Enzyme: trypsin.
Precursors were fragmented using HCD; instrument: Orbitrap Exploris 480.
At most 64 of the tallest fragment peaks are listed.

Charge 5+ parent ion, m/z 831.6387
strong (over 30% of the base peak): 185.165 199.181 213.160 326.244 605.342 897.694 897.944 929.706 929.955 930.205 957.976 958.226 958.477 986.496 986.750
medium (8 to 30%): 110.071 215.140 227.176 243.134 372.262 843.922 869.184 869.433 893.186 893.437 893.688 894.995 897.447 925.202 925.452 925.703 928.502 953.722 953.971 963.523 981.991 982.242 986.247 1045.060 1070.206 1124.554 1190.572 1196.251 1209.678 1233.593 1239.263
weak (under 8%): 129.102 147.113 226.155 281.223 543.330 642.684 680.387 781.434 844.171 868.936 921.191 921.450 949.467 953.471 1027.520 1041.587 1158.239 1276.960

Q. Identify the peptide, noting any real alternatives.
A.
- VLILENTYQTTERDEFIYHELISHPALFTHGNPKK (prob. 0.99)

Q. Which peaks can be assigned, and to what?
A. 110.071 = immonium H, 129.102 = y1-H2O, 147.113 = y1, 185.165 = a2, 213.160 = b2, 326.244 = b3, 372.262 = y3, 543.330 = y5, 605.342 = y11(2+), 642.684 = y17(3+), 680.387 = y6, 781.434 = y7, 894.995 = y16(2+), 928.502 = y8, 963.523 = y17(2+), 1027.520 = y26(3+), 1041.587 = y9, 1045.060 = y18(2+), 1070.206 = y27(3+), 1124.554 = y28(3+), 1158.239 = y29(3+), 1196.251 = y30(3+), 1209.678 = y11, 1239.263 = y31(3+), 1276.960 = y32(3+)